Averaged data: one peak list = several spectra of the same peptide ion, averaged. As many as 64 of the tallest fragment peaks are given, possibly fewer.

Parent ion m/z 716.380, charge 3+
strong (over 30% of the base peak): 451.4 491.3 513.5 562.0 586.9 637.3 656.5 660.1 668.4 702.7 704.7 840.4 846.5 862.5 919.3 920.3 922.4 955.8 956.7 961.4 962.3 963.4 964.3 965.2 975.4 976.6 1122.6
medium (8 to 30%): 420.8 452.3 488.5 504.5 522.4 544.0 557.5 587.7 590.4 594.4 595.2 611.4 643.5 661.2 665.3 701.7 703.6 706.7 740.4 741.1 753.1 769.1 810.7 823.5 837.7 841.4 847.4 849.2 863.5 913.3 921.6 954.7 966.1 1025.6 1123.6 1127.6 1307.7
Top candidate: [+304.2054]-LDTDILFGQN[+0.9840]GGC[+57.0215]K[+304.2054]
Estimated confidence: secure
Also possible: n/a
Modified residues: an iTRAQ 8-plex tag on the N-terminus, deamidation on N10, carbamidomethylation on C13 and an iTRAQ 8-plex tag on K14
Formula: C79[13C]14H151N23[15N]2O30S
Calculated mass: 2146.1190 Da
Matched intensity: 40%
Bond coverage: 8 of 13
Residues the ladder does not order: L1-I5, N10-G11
Fragment annotation: 451.4 = y1; 611.4 = y2; 668.4 = y3; 840.4 = y5; 420.8 = y5(2+); 1025.6 = y7; 513.5 = y7(2+); 586.9 = y8(2+); 643.5 = y9(2+); 862.5 = b5; 975.4 = b6; 1122.6 = b7; 562.0 = b7(2+); 590.4 = b8(2+); 1307.7 = b9; 740.4 = b11(2+); 769.1 = b12(2+); 849.2 = b13(2+); 452.3 = y1 isotope; 841.4 = y5 isotope; 863.5 = b5 isotope; 976.6 = b6 isotope; 1123.6 = b7 isotope

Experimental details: The sample comes from Arabidopsis thaliana. Fragmentation was done with CID. MS2 resolution: low (0.5 m/z tolerance).